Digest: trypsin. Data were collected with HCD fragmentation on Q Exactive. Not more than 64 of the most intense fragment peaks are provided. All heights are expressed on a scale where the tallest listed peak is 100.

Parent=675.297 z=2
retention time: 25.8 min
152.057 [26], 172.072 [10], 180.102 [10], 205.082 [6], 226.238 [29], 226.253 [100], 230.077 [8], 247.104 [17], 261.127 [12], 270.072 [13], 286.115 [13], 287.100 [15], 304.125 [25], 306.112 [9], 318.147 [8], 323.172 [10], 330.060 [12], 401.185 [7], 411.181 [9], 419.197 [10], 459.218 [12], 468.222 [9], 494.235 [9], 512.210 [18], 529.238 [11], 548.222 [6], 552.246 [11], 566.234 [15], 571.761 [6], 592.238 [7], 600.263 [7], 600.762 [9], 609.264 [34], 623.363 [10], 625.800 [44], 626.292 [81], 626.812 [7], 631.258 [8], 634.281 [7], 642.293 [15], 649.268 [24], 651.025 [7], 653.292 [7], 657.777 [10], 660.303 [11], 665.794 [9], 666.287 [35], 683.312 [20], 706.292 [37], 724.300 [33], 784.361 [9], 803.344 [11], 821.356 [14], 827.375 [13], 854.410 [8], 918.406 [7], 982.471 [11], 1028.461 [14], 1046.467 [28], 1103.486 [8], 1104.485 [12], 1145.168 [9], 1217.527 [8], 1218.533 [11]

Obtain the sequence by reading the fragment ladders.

The precursor, m/z 675.297 with charge state 2+, has neutral mass 1348.579 Da.

y ions read from the C-terminal end; the starting point is water plus a proton (19.018):
y2 247.104: +228.086 = a gap, perhaps M + P, or N + N
y3 304.125: +57.021 = G
y5 529.238: +225.113 = a gap, perhaps P + Q
y6 626.292: +97.054 = P
y7 683.312: +57.020 = G
y8 784.361: +101.049 = T
Remainder from the last y ion to MH+: 565.23 = unidentified residues

b ions: N-terminus first, starting mass one proton (1.007):
b2 261.127: +260.120 = a gap, perhaps L/I + M(+15.99), or P + Y
b3 318.147: +57.020 = G
b4 419.197: +101.050 = T
b5 566.234: +147.037 = M(+15.99)
b7 724.300: +158.066 = a gap, perhaps A + S, or G + T
b8 821.356: +97.056 = P
b9 918.406: +97.050 = P
b10 1046.467: +128.061 = Q
b11 1103.486: +57.019 = G
b12 1217.527: +114.041 = N
Delta mass, final b ion to full peptide (MH+ minus water): 114.05 = N

So far the sequence reads [260.120]GTM[+15.9949]TGPPQGNN, with masses in place of the unread parts.

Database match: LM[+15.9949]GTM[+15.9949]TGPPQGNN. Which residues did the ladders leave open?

260.120: LM[+15.9949], 260.119 by calculation
Calculated mass 1348.575 Da; observed 1348.579 Da.

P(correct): 99%
Peak assignments: {"172.07": "GN internal", "230.08": "y2-NH3", "247.10": "y2", "261.13": "b2", "286.12": "y3-H2O", "287.10": "y3-NH3", "304.13": "y3", "306.11": "M[+15.9949]GT internal", "318.15": "b3", "323.17": "PPQ internal", "401.19": "b4-H2O", "419.20": "b4", "494.24": "PPQGN internal", "512.21": "y5-NH3", "529.24": "y5", "548.22": "b5-H2O", "566.23": "b5", "609.26": "y6-NH3", "626.29": "y6", "649.27": "b6-H2O", "660.30": "b7-CH4SO", "666.29": "prec-H2O 2+", "683.31": "y7", "706.29": "b7-H2O", "724.30": "b7", "784.36": "y8", "803.34": "b8-H2O", "821.36": "b8", "854.41": "b9-CH4SO", "918.41": "b9", "982.47": "b10-CH4SO", "1028.46": "b10-H2O", "1046.47": "b10", "1103.49": "b11", "1217.53": "b12", "1218.53": "b12 13C"}